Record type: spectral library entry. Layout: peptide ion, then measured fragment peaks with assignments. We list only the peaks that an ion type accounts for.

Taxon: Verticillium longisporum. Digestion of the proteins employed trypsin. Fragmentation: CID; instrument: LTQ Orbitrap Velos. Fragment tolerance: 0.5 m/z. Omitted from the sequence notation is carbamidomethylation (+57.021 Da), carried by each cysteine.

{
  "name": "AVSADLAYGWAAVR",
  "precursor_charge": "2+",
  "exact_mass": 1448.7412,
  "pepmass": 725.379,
  "mz": [274.34, 329.43, 345.27, 561.51, 602.70, 628.44, 640.42, 659.55, 690.35, 716.63, 773.45, 822.56, 848.46, 893.68, 1006.77, 1034.62, 1175.68, 1275.61, 1276.44],
  "RelativeIntensity": [31, 8, 42, 11, 54, 43, 14, 70, 48, 39, 18, 100, 27, 10, 18, 24, 10, 10, 8],
  "annotation": ["y2", "b4", "y3", "y10++", "y5", "b7", "y12++", "y6", "y13++", "parent-H2O++", "b8-H2O", "y7", "b9", "y8", "y9", "b10", "y11-NH3", "b13", "b13 M+1"]
}
Probability: 99%

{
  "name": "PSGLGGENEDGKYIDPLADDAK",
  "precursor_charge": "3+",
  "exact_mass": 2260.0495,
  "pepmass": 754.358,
  "mz": [327.27, 333.35, 355.23, 394.28, 598.38, 644.03, 653.04, 653.76, 709.61, 711.07, 729.45, 730.54, 832.79, 841.37, 844.38, 845.48, 897.07, 925.67, 954.28, 956.50, 965.25, 1010.81, 1013.41, 1014.36, 1022.82, 1039.35, 1082.87, 1120.68, 1121.57, 1141.61, 1142.59, 1532.79, 1533.83],
  "RelativeIntensity": [9, 4, 7, 3, 6, 10, 13, 34, 13, 6, 100, 33, 11, 6, 30, 12, 3, 20, 97, 31, 16, 9, 8, 3, 53, 63, 31, 19, 10, 17, 5, 6, 5],
  "annotation": ["a4", "y3", "b4", "b5-H2O", "b7", "b13-H2O++", "b13++", "y12++", "b14++", "y13++", "y7", "y7 M+1", "y15++", "b9", "y8", "y8 M+1", "y16++", "y17++", "y18++", "b10", "b19++", "y19++", "b11", "b11 M+1", "b20++", "y20++", "y21++", "y10", "y10 M+1", "b12", "b12 M+1", "b15", "b15 M+1"]
}
Probability: 99%

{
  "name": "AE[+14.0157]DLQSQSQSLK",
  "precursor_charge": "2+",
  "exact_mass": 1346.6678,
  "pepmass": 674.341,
  "mz": [215.17, 260.22, 330.08, 415.30, 475.48, 545.33, 553.30, 562.51, 567.26, 571.28, 658.41, 665.46, 690.49, 760.50, 768.33, 777.47, 786.39, 855.50, 887.53, 905.57, 906.61, 984.41, 1001.54, 1002.69, 1018.48, 1019.50, 1088.62, 1116.57, 1133.61, 1183.57],
  "RelativeIntensity": [5, 4, 20, 16, 16, 4, 4, 37, 9, 31, 10, 61, 15, 4, 3, 100, 13, 3, 6, 64, 6, 16, 30, 3, 20, 14, 4, 6, 35, 11],
  "annotation": ["b2", "y2", "b3", "a4", "y4", "y5-NH3", "b5-H2O", "y5", "y10++", "b5", "b6", "parent-H2O++", "y6", "y7-NH3", "b7-H2O", "y7", "b7", "b8-H2O", "y8-H2O", "y8", "y8 M+1", "b9-NH3", "b9", "b9 M+1", "y9", "y9 M+1", "b10", "y10-NH3", "y10", "b11-H2O"]
}
Probability: 90%